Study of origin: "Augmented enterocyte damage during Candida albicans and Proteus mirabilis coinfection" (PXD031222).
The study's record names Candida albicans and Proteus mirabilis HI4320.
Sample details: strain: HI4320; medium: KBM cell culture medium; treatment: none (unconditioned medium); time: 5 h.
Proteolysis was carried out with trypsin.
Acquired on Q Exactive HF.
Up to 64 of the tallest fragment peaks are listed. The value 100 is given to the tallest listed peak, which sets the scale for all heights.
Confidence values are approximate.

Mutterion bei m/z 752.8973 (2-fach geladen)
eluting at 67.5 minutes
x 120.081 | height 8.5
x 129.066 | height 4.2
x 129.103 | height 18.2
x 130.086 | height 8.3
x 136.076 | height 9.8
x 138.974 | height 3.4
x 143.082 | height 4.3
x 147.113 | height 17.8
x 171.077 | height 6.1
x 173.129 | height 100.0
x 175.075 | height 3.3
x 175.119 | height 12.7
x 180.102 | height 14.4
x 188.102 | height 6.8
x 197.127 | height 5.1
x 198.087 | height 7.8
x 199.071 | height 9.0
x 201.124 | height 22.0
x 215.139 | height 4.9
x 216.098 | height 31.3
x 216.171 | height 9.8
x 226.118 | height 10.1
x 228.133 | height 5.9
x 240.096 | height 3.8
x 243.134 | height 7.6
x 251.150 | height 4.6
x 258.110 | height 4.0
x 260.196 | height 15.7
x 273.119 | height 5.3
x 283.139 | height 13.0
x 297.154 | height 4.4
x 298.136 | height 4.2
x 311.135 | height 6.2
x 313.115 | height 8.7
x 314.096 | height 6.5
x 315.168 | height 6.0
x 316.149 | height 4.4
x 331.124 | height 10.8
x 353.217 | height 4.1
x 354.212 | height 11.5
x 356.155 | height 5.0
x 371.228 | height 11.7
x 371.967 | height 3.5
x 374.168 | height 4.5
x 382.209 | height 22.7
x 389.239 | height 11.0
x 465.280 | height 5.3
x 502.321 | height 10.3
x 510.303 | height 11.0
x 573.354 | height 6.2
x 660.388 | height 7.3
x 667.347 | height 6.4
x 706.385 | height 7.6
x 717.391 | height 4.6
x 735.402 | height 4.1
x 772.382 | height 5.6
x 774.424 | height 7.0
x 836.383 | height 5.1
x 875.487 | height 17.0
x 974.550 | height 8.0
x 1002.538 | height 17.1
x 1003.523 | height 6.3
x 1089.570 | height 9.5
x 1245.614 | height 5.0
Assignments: 147.113 [y1 +K], 260.196 [y2 +L], 389.239 [y3 +E], 502.321 [y4 +I], 573.354 [y5 +A], 660.388 [y6 +S], 774.424 [y7 +N], 875.487 [y8 +T], 974.550 [y9 +V], 1089.570 [y10 +D], 201.124 [b2 +SI], 315.168 [b3 +N], 1245.614 [b12], 129.103 [y1-H2O], 130.086 [y1-NH3], 371.228 [y3-H2O], 297.154 [b3-H2O], 298.136 [b3-NH3], 173.129 [a2], 188.102 [internal NT-CO], 198.087 [internal NT-H2O], 215.139 [internal IE-CO], 216.098 [internal NT], 228.133 [internal IN], 243.134 [internal IE], 273.119 [internal NSA], 313.115 [internal NTD-H2O], 316.149 [internal TDV], 331.124 [internal NTD], 374.168 [internal TNSA]
Peptide: SINTDVTNSAIELK
Est. probability: 0.99
Modifications: none; Formula: C63H109N17O25; Monoisotopic mass: 1503.7781 Da; Error: +1.3 ppm; Explained intensity: 60%; Backbone bonds with an ion: 12 of 13; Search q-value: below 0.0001; Protein match: YicC family protein (PMI3150, B4F0W2); Position in protein: 260-273; Observed mass: 1503.780 Da